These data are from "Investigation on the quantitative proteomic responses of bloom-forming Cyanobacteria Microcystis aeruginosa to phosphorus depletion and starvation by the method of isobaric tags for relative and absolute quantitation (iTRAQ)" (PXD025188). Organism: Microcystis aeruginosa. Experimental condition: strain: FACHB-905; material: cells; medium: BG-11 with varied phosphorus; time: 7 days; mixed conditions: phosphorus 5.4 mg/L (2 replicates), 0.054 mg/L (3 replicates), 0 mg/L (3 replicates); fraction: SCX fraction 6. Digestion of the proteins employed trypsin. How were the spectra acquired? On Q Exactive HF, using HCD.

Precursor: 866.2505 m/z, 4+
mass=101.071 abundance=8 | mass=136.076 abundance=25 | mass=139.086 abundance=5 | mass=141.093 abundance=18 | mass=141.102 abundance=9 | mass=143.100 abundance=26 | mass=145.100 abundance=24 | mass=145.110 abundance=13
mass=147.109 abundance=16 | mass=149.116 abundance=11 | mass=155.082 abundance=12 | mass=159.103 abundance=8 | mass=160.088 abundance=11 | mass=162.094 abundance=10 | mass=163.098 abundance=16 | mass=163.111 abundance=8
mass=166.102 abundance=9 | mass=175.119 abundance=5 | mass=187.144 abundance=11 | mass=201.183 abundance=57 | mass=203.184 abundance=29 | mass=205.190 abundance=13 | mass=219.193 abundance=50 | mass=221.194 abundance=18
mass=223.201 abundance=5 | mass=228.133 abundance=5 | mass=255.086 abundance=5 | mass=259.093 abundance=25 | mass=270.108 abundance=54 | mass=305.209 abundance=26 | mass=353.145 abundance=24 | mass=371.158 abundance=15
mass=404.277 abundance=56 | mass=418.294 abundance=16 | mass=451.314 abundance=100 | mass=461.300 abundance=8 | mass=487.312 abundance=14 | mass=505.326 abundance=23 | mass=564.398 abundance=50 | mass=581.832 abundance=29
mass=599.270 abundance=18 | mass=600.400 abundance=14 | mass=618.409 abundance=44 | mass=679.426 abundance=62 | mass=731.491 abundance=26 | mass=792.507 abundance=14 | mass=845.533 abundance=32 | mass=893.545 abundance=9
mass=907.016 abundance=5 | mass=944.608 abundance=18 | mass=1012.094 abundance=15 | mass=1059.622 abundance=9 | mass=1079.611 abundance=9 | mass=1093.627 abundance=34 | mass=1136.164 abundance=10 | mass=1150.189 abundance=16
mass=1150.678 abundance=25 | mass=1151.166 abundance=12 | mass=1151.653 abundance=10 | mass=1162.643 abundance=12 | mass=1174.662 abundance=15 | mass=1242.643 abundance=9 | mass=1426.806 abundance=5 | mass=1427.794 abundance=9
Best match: (+304.21)-VTILNVN(+0.98)DLAQAVRPIYLPGDTLDLK(+304.21) with an M+1 precursor
Probability: 90%
Monoisotopic mass: 3459.9802 Da | Matched intensity: 55% | Cleavages seen: 17 of 25 | Source protein: PIN domain-containing protein (ycf81, B0JFX6) | Residues: 274-299 | Neutral mass: 3460.973 Da (M+1 peak) | Residues the ladder does not order: L9-R14, P15-I16, P19-D21
Peak labels:
451.314,y1
679.426,y3
404.277,b1
270.108,internal PGD
564.398,y2
618.409,b3
1093.627,b17++
845.533,b5
581.832,y8++
731.491,b4
305.209,intact tag
136.076,imm. Y
505.326,b2
944.608,b6
1174.662,b8
1012.094,b16++
600.400,b3-H2O
487.312,b2-H2O
792.507,y4
1162.643,y8
155.082,internal PG
1059.622,b7
893.545,y5
101.071,imm. Q
907.016,b14++
228.133,internal LN